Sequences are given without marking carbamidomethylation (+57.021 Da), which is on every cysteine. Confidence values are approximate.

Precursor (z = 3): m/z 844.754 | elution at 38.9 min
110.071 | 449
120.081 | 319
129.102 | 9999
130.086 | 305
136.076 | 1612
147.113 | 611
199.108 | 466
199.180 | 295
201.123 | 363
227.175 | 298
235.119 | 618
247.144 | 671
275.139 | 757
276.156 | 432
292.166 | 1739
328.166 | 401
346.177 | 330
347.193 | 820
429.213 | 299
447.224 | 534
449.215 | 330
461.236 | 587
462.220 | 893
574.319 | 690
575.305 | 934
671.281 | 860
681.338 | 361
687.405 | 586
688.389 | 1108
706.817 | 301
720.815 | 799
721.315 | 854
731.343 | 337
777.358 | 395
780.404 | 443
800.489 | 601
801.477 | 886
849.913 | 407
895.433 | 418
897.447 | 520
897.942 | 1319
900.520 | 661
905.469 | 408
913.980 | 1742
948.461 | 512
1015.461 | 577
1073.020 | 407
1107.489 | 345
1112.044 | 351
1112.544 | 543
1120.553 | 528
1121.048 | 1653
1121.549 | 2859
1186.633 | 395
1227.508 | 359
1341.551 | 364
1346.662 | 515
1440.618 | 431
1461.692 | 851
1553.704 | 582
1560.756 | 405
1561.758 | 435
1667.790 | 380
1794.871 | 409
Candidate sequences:
  YKPTFTPHVDCGDN(+0.98)VIIINAEK (prob. 0.60)
  YKPTFTPHVDCGDNVIIIN(+0.98)AEK (prob. 0.35)
Localization is not certain.
From protein: Large ribosomal subunit protein uL13 (rplM, A0A0H5AZI5); Location: 45-66; Observed mass: 2531.240 Da
Assigned peaks for the first candidate:
| m/z | ion |
|---|---|
| 110.071 | immonium H |
| 120.081 | immonium F |
| 129.102 | y1-H2O |
| 130.086 | y1-NH3 |
| 136.076 | immonium Y |
| 147.113 | y1 |
| 275.139 | b2-NH3 |
| 276.156 | y2 |
| 292.166 | b2 |
| 328.166 | PTF-H2O internal |
| 346.177 | PTF internal |
| 347.193 | y3 |
| 447.224 | PTFT internal |
| 449.215 | PHVD internal |
| 461.236 | y4 |
| 574.319 | y5 |
| 681.338 | PTFTPH internal |
| 687.405 | y6 |
| 731.343 | y13++ |
| 800.489 | y7 |
| 897.942 | y16++ |
| 948.461 | y17++ |
| 1112.044 | y20-H2O++ |
| 1112.544 | y20-H2O++ iso1 |
| 1121.048 | y20++ |
| 1121.549 | y20++ iso1 |
| 1186.633 | y11 |
| 1346.662 | y12 |
| 1461.692 | y13 |
| 1560.756 | y14 |
| 1561.758 | y14 iso1 |
| 1794.871 | y16 |

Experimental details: Organism: Prevotella intermedia ATCC 25611 = DSM 20706. The sample: strain: ATCC 25611. Peptides were produced with trypsin as the protease. Instrument: Orbitrap Fusion Lumos.